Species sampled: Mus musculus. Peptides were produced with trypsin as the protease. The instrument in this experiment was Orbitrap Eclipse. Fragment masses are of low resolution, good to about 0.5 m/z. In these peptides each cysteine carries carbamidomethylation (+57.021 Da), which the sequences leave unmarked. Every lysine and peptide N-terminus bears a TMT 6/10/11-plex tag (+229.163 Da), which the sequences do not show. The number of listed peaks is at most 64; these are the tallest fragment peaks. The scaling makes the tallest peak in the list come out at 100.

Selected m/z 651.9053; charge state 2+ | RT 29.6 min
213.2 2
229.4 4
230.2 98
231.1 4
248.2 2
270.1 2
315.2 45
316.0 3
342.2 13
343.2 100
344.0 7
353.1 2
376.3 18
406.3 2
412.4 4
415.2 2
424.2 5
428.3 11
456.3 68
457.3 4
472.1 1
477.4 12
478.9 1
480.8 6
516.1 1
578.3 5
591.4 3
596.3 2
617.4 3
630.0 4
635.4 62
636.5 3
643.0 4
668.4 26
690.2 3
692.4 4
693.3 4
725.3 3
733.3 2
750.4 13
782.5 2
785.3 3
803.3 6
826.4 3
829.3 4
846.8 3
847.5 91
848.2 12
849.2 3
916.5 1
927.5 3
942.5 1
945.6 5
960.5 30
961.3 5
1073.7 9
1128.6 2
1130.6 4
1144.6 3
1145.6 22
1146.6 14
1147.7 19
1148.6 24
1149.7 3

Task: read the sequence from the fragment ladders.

Precursor m/z = 651.9053, charge = 2+, neutral mass = 1301.796 Da.

y ladder (C-terminus first), start = water + proton (19.018):
y1 376.3: +357.3 = K(+229.16)
y2 477.4: +101.1 = T
y3 578.3: +100.9 = T
y4 635.4: +57.1 = G
y5 750.4: +115.0 = D
y6 847.5: +97.1 = P
y7 960.5: +113.0 = L/I
Taking the last y ion from MH+ leaves 342.3 = L/I with the terminal +229.16

b series, N-terminal end first, starting from the mass of a proton (1.007):
b1 343.2: +342.2 = L/I with the terminal +229.16
b2 456.3: +113.1 = L/I
b4 668.4: +212.1 = a gap that fits D + P, or L/I + V (order open)
b5 725.3: +56.9 = G
b6 826.4: +101.1 = T
b7 927.5: +101.1 = T
MH+ - H2O - last b ion: 357.3 = K(+229.16)

The peptide matched here is ILPDGTTK; its mass is calculated as 1301.796 Da. Telling L from I takes more than these masses.

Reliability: very high
Interpreted peaks:
| m/z | ion |
|---|---|
| 315.2 | a1+ |
| 343.2 | b1+ |
| 376.3 | y1+ |
| 424.2 | y6++ |
| 428.3 | a2+ |
| 456.3 | b2+ |
| 457.3 | b2+ isotope |
| 477.4 | y2+ |
| 480.8 | y7++ |
| 578.3 | y3+ |
| 617.4 | y4-H2O+ |
| 635.4 | y4+ |
| 636.5 | y4+ isotope |
| 643.0 | p-H2O++ |
| 668.4 | b4+ |
| 725.3 | b5+ |
| 733.3 | y5-NH3+ |
| 750.4 | y5+ |
| 826.4 | b6+ |
| 847.5 | y6+ |
| 927.5 | b7+ |
| 942.5 | y7-H2O+ |
| 960.5 | y7+ |